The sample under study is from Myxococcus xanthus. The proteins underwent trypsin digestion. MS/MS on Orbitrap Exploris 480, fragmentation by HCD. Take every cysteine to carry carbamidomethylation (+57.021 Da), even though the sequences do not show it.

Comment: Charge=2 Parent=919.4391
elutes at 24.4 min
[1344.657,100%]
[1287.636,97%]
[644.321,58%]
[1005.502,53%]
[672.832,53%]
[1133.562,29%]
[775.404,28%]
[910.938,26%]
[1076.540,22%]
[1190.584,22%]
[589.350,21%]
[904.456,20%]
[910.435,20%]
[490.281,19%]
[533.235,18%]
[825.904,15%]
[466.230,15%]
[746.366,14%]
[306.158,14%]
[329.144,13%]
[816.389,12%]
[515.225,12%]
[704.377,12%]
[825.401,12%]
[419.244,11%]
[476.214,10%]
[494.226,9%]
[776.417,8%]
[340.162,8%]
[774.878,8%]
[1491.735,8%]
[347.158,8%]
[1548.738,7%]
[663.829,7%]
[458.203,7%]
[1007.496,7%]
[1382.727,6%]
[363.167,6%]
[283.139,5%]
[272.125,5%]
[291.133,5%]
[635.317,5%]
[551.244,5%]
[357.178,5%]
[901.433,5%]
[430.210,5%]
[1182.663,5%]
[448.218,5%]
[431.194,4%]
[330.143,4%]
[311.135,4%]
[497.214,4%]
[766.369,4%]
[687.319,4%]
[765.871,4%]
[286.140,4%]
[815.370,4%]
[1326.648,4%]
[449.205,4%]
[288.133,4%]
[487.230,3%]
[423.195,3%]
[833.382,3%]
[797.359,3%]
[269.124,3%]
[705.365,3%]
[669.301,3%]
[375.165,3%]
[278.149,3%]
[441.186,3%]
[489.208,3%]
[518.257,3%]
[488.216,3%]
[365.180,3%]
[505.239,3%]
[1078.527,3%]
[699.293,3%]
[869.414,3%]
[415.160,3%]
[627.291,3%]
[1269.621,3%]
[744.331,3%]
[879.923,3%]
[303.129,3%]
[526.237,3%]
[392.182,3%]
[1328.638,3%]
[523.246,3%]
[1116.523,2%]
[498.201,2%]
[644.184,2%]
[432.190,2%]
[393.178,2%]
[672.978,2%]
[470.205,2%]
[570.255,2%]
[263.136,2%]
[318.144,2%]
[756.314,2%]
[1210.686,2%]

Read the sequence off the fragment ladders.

Given a precursor m/z of 919.4391 and a charge of 2+, the neutral mass equals 1836.864 Da.

For the y series, read from the C-terminus and start from water plus a proton (19.018):
y2 306.158: +287.140 = a mass that would fit M + R, or T + W
y3 419.244: +113.086 = L/I
y4 490.281: +71.037 = A
y5 589.350: +99.069 = V
y6 704.377: +115.027 = D
y8 904.456: +200.079 = a mass that would fit A + E
y9 1005.502: +101.046 = T
y10 1076.540: +71.038 = A
y11 1133.562: +57.022 = G
y12 1190.584: +57.022 = G
y13 1287.636: +97.052 = P
y14 1344.657: +57.021 = G
y15 1491.735: +147.078 = F
y16 1548.738: +57.003 = G
MH+ - last y ion: 289.13 = a gap that this step does not resolve

b series, reading in from the N-terminus, initial value a proton (1.007):
b ion 347.158: +346.151 = a gap that this step does not resolve
b ion 494.226: +147.068 = F
b ion 551.244: +57.018 = G
b ion 833.382: +282.138 = a gap that this step does not resolve

Combined: [gap 289.13]GFGPGGAT[gap 200.079]DVAL[gap 287.140]. These steps give only the mass of each gap. L is written for L/I.

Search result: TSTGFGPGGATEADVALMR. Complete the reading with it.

TST accounts for the 289.13 gap (calc. 289.127).
EA accounts for the 200.079 gap (calc. 200.080).
MR accounts for the 287.140 gap (calc. 287.142).
Total: 1836.868 Da calculated, 1836.864 Da from the precursor.

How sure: almost certain, 99%
Ions assigned: 306.158 -> y2+ | 419.244 -> y3+ | 490.281 -> y4+ | 589.350 -> y5+ | 704.377 -> y6+ | 904.456 -> y8+ | 1005.502 -> y9+ | 1076.540 -> y10+ | 1133.562 -> y11+ | 1190.584 -> y12+ | 1287.636 -> y13+ | 644.321 -> y13++ | 1344.657 -> y14+ | 672.832 -> y14++ | 1491.735 -> y15+ | 746.366 -> y15++ | 1548.738 -> y16+ | 774.878 -> y16++ | 825.401 -> y17++ | 347.158 -> b4+ | 494.226 -> b5+ | 551.244 -> b6+ | 833.382 -> b10+ | 1269.621 -> y13-H2O+ | 635.317 -> y13-H2O++ | 1326.648 -> y14-H2O+ | 663.829 -> y14-H2O++ | 765.871 -> y16-H2O++ | 766.369 -> y16-NH3++ | 816.389 -> y17-H2O++ | 272.125 -> b3-H2O+ | 329.144 -> b4-H2O+ | 476.214 -> b5-H2O+ | 533.235 -> b6-H2O+ | 744.331 -> b9-H2O+ | 815.370 -> b10-H2O+ | 466.230 -> a5+ | 910.435 -> parent-H2O++ | 269.124 -> int GPGG | 283.139 -> int PGGA | 286.140 -> int ADV | 357.178 -> int ADVA | 363.167 -> int TGFG | 393.178 -> int STGF | 825.904 -> y17++ iso1 | 910.938 -> parent-H2O++ iso1